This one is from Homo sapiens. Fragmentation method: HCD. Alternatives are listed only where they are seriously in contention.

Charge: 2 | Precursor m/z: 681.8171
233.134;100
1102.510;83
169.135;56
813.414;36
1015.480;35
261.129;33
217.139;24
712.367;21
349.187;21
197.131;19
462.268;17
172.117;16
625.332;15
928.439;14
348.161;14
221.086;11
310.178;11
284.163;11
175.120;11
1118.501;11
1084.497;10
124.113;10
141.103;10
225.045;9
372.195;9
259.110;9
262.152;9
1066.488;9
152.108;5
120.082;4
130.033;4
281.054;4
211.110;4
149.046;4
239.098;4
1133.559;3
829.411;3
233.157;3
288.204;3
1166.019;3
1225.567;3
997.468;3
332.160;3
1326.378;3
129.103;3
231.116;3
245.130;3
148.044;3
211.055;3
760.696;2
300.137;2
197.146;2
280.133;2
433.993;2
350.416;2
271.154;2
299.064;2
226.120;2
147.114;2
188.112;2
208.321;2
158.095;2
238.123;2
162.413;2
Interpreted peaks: {"158.095": "y1-NH3", "175.120": "y1", "197.131": "b2-CH4SO", "233.134": "a2", "261.129": "b2", "262.152": "y2", "284.163": "b3-CH4SO", "332.160": "y3-NH3", "348.161": "b3", "349.187": "y3", "462.268": "y4", "625.332": "y5", "712.367": "y6", "813.414": "y7", "928.439": "y8", "997.468": "y9-H2O", "1015.480": "y9", "1084.497": "y10-H2O", "1102.510": "y10"}
Proposed peptide: M[+15.9949]ISSDTSYLSSR
Confidence: very high
PTMs: oxidation on M1; Observed mass: 1361.620 Da; Residues the ladder does not order: M1-I2